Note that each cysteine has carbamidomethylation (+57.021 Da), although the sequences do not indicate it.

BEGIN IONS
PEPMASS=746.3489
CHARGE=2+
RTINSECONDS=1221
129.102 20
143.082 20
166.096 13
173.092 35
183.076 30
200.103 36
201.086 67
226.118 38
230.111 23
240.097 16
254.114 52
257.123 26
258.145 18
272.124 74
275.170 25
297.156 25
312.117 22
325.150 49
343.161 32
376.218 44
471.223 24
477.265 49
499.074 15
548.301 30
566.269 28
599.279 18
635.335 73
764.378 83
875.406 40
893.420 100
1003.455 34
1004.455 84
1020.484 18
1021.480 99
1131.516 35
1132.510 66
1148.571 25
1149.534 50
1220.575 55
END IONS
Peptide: EAAAQQQ(+0.98)ESATTQK, very high, 98%
Chemical formula: C59H98N18O27
Calculated monoisotopic mass: 1490.6849 Da
Precursor error: -1.1 ppm
Share of listed intensity explained: 89%
Bonds covered: 11 of 13
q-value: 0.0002
Protein match: Rhodopsin (RHO, P08100)
Protein's organism: Homo sapiens
Neutral mass: 1490.683 Da
Order not fixed by the main ion series: E1-A2, Q13-K14
Labelled peaks:
y2	275.17
y3	376.22
y4	477.27
y5	548.30
y6	635.34
y7	764.38
y8	893.42
y9	1021.48
y10	1149.53
y11	1220.58
b2	201.09
b3	272.12
b4	343.16
b5	471.22
b6	599.28
y1-H2O	129.10
y2-NH3	258.15
y8-H2O	875.41
y9-H2O	1003.46
y9-NH3	1004.46
y10-H2O	1131.52
y10-NH3	1132.51
y10-H2O 2+	566.27
b2-H2O	183.08
b3-H2O	254.11
b4-H2O	325.15
a2	173.09
internal AA	143.08
internal AQ	200.10
internal TQ	230.11
internal QQ	257.12

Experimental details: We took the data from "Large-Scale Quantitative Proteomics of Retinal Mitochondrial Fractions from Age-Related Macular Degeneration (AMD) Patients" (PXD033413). Derived from Homo sapiens. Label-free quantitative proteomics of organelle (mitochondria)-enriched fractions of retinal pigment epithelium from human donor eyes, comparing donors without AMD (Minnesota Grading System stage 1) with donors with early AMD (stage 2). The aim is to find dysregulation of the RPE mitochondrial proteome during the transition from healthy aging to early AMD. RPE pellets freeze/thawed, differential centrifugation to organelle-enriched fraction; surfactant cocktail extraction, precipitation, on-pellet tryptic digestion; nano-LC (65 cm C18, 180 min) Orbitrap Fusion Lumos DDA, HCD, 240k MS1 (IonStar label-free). The sample: material: retinal pigment epithelium, organelle-enriched fraction; clinical group: early AMD (Minnesota Grading System stage 2). The digestion used trypsin. The mass spectrometer used for acquisition was Orbitrap Fusion Lumos.